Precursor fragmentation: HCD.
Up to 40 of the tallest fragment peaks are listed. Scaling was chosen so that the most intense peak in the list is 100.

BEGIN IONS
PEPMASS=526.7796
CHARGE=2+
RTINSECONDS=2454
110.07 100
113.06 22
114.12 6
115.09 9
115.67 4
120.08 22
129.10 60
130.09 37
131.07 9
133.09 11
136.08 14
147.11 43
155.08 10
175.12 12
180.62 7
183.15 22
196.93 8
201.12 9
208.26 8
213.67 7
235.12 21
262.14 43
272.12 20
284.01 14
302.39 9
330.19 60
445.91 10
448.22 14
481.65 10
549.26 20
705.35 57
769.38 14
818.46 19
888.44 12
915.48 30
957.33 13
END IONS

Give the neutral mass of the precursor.
1051.545 Da, where the mass equals 2 times (m/z − 1.00728).

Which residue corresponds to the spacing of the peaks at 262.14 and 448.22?
Taking the difference yields 186.08, in agreement with tryptophan (W), residue mass 186.08.

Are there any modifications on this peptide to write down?
Modifications to report: none.

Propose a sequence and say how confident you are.
HPLGVTWDK
Probability correct: 99%

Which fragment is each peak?
110.07 immonium H, 129.10 y1-H2O, 330.19 b3-H2O, 705.35 y6, 147.11 y1, 262.14 y2, 130.09 y1-NH3, 915.48 y8, 235.12 b2, 549.26 y4, 448.22 y3, 888.44 b8-H2O, 201.12 internal-VT

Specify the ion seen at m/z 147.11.
At m/z 147.11 the ion is y1, which denotes the last residue (K), charge 1+.